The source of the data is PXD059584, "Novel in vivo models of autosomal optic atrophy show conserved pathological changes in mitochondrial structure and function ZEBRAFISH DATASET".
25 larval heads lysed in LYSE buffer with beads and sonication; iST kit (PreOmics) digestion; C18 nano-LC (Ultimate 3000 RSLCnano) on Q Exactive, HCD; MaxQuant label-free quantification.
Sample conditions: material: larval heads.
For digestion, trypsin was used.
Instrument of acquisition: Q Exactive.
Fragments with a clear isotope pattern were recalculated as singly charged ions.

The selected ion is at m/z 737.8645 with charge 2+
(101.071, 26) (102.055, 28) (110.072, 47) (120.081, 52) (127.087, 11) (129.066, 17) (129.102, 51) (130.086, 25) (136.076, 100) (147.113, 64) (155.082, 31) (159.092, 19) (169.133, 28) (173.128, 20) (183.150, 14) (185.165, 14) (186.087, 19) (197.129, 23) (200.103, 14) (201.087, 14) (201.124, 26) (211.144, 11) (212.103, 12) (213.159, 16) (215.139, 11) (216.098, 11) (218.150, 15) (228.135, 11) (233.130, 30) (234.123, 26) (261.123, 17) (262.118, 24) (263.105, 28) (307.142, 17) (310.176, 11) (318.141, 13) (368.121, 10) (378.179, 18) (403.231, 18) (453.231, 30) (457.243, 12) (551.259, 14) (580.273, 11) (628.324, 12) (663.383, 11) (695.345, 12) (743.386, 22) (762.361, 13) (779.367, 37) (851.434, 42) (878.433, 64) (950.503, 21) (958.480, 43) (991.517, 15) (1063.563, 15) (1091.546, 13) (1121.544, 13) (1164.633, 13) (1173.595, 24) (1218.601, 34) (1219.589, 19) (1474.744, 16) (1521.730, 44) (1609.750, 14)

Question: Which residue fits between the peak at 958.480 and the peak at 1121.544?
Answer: Taking the difference yields 163.064, in agreement with tyrosine (Y), residue mass 163.063.

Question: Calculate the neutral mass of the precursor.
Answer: Take the m/z, subtract 1.00728, multiply what remains by 2, and you get 1473.714 Da.

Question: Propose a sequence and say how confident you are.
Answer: {"AGAGPYSDVSIFYK": "99%"}

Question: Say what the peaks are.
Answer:
a2: 101.071
F immonium: 120.081
b2: 129.066
y1-H2O: 129.102
y1-NH3: 130.086
Y immonium: 136.076
y1: 147.113
internal GAG: 186.087
b3: 200.103
y2: 310.176
y3: 457.243
y8: 958.480
y9: 1121.544
y10: 1218.601

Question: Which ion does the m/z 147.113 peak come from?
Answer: The peak at m/z 147.113 is assigned to y1, which represents the last residue (K), charge 1+.

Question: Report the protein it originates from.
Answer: Titin isoform X1 (ttn.2, A0AC58GHF7), residues 25844 to 25857.

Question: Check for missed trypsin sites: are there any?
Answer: No site was missed.

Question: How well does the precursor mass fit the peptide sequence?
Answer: We calculate m/z 737.8643, so the error is +0.3 ppm.